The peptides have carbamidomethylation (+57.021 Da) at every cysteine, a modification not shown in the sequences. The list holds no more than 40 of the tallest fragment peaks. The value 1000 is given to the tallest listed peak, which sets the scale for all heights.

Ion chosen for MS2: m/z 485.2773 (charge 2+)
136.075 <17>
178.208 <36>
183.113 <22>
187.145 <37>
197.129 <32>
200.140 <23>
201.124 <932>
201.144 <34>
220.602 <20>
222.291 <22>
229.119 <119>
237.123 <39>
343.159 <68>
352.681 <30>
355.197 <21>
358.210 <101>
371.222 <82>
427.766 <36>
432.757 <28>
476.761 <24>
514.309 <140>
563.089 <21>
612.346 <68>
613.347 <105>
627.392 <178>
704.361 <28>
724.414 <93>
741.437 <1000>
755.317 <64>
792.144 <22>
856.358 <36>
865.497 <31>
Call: DINIRPGGK - confident
Mods: none
Elemental formula: C41H72N14O13
Calculated mass: 968.5403 Da
Precursor neutral mass: 968.540 Da
Order taken from the database: G7-K9
Ion assignments: 741.437 is y(7), 201.124 is a(2), 627.392 is y(6), 514.309 is y(5), 229.119 is b(2), 358.210 is y(4), 724.414 is y(7)-17, 371.222 is y(7)^2+, 612.346 is b(5), 343.159 is b(3), 427.766 is y(8)^2+, 476.761 is p-17^2+, 355.197 is b(6)^2+

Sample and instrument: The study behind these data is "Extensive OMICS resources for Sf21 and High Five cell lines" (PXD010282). Species listed for the study: Spodoptera frugiperda and Trichoplusia ni. Cleaved with trypsin. Note that fragments of known charge are reported as if singly charged.